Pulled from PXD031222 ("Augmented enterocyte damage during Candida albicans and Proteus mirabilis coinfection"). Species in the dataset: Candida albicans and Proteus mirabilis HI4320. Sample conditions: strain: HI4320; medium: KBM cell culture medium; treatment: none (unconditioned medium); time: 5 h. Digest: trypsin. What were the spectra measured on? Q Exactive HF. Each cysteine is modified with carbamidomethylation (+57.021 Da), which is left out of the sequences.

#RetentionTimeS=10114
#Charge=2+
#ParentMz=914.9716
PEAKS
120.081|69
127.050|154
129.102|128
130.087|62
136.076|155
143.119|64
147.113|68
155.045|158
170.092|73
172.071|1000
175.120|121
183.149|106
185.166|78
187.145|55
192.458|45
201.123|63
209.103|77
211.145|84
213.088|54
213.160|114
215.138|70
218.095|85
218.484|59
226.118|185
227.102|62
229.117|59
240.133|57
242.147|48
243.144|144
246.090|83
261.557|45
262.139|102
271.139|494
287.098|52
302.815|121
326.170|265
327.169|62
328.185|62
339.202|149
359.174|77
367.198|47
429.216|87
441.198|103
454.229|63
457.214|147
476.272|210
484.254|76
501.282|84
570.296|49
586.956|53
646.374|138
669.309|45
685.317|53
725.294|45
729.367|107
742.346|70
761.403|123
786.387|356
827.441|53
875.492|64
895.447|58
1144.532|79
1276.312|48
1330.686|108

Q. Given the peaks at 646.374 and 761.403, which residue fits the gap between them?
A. Here the gap is 115.029, a match for aspartate (D) with its residue mass of 115.027.

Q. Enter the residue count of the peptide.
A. Residues: 17.

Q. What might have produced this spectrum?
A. GNVLDPLDMIDGITLDK
Confidence: 0.99
Close rivals: none

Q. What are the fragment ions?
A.
ion	m/z
y(1)-H2O	129.102
y(1)-NH3	130.087
y(1)	147.113
b(2)-NH3	155.045
b(2)	172.071
a(3)	243.144
y(2)	262.139
b(3)	271.139
internal LDP	326.170
internal VLD	328.185
b(4)-NH3	367.198
internal DPLD	441.198
internal PLDM	457.214
y(4)	476.272
internal PLDMI	570.296
y(6)	646.374
internal PLDMID	685.317
y(7)	761.403
y(12)	1330.686

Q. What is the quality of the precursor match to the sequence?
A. With a calculated m/z of 914.9717, the error comes to -0.1 ppm.